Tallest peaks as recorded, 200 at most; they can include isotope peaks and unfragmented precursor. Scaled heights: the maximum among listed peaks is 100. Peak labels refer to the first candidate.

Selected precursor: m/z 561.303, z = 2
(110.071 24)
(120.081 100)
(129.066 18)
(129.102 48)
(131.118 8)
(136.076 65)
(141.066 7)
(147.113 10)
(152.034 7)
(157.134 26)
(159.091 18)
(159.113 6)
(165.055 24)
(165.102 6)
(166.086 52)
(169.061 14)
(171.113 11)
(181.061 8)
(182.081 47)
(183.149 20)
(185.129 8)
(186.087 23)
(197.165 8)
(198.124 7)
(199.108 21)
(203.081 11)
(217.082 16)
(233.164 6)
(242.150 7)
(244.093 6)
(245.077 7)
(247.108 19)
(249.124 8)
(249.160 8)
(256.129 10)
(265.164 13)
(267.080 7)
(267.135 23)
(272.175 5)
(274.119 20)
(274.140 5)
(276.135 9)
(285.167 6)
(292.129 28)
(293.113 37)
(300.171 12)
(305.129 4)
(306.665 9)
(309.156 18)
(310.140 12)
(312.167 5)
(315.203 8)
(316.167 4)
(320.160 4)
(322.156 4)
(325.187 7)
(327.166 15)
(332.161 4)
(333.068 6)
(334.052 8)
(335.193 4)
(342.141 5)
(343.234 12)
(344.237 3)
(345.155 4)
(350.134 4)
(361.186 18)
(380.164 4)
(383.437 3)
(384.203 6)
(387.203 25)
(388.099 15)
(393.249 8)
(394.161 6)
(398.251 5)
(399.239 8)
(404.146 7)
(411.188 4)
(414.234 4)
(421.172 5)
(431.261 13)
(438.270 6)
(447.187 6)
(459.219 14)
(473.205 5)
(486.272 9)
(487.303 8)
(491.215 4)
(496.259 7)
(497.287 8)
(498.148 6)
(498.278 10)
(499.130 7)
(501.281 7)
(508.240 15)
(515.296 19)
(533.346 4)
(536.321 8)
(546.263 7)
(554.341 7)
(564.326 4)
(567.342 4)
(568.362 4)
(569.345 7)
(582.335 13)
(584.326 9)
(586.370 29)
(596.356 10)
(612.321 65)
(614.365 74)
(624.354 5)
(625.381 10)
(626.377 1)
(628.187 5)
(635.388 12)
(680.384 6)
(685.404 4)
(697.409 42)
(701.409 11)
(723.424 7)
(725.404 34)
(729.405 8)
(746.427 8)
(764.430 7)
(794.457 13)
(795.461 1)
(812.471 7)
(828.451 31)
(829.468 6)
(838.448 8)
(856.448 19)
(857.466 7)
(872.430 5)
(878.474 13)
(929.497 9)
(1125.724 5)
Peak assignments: 182.081 y1 | 310.140 y2 | 411.188 y3 | 508.240 y4 | 515.296 b4 | 614.365 b5 | 812.471 b7 | 292.129 y2-H2O | 293.113 y2-NH3 | 394.161 y3-NH3 | 491.215 y4-NH3 | 198.124 b2-H2O | 199.108 b2-NH3 | 384.203 b3-H2O | 497.287 b4-H2O | 596.356 b5-H2O | 794.457 b7-H2O | 487.303 a4 | 586.370 a5 | 309.156 internal-PTQ-H2O | 327.166 internal-PTQ | 387.203 internal-SWL | 399.239 internal-WLV | 486.272 internal-SWLV | 136.076 Y immonium | 159.091 W immonium | 795.461 b7-H2O isotope
Peptide matches:
- KSWLVPTQY | 0.99
Mods: none
Calculated monoisotopic mass: 1120.5917 Da
Explained intensity: 29%
Backbone bonds with an ion: 5 of 8
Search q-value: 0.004
Another precursor seems to contribute: RQVNNLMTF [z=2] - 166.086 y1 | 267.135 y2 | 285.167 b2 | 498.278 b4 | 612.321 b5 | 725.404 b6 | 856.448 b7

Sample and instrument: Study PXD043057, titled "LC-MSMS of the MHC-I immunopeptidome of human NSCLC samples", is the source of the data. Biological source: Homo sapiens. The sample: material: lung tumor tissue; clinical group: non-small cell lung carcinoma; extract: MHC class I immunoprecipitation (W6/32), eluted peptides. Digestion: none; peptides measured without protease treatment. These spectra were measured on orbitrap.